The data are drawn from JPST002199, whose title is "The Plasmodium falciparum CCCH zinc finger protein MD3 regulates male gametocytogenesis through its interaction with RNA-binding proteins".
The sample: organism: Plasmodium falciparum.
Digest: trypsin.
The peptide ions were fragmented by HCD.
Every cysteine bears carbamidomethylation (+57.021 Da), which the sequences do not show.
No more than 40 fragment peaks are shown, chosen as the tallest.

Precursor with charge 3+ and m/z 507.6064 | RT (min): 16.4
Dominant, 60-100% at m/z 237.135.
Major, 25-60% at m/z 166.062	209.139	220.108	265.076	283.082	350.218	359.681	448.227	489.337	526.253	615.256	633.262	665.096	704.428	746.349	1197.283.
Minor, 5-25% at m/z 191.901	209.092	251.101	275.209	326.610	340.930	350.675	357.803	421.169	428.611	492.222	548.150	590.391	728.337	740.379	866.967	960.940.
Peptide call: YTHSGSIANTTLKK
Match probability: 90%
Close rivals: none in contention
Elemental formula: C66H109N19O22
Backbone bonds with an ion: 6 of 13
Order taken from the database: Y1-S6, T11-L12
Peak annotations: 633.262 b6+, 704.428 y6+, 615.256 b6-H2O+, 746.349 b7+, 489.337 y4+, 590.391 y5+, 275.209 y2+, 728.337 b7-H2O+